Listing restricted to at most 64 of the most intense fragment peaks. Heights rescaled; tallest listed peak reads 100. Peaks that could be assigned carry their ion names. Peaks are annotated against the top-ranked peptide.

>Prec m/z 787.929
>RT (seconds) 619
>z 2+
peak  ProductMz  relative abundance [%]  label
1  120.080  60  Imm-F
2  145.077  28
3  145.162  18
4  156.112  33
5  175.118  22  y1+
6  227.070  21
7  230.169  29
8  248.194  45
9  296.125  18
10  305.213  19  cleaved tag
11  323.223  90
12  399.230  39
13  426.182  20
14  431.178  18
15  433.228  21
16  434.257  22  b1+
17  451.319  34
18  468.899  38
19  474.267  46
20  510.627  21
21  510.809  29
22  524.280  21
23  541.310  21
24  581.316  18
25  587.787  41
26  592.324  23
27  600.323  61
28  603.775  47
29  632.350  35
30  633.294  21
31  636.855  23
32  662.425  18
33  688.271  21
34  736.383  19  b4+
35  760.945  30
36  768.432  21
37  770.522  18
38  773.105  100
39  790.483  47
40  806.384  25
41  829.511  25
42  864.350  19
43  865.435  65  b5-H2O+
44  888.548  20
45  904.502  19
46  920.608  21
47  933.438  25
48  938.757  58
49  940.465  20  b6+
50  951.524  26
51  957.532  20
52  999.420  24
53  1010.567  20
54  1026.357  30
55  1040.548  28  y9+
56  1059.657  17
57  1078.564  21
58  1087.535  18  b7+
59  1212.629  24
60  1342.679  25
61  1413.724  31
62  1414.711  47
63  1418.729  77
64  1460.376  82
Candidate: [+304.2071]-ETSNFGFSLLR
Confidence: 0.90
Elemental formula: C65[13C]7H112N16[15N]2O21
Theoretical neutral mass: 1573.8425 Da
Explained intensity: 13%
Cleavages seen: 6 of 10
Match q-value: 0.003
Protein: Protein Z-dependent protease inhibitor (SERPINA10, Q9UK55)
Residues: 78-88
Taxon: Homo sapiens
Observed mass: 1573.843 Da
Order taken from the database: S3-N4, F5-G6, S8-L10

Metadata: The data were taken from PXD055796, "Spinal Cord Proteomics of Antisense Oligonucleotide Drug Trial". The biological material was derived from Homo sapiens. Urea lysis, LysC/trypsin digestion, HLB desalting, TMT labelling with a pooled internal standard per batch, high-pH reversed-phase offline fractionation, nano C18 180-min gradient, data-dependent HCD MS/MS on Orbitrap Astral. Sample details: run type: fraction series; material: spinal cord tissue; extract: high-pH reversed-phase peptide fraction; fraction: 05. The digesting enzyme was trypsin. MS/MS on Orbitrap Astral, fragmentation by HCD.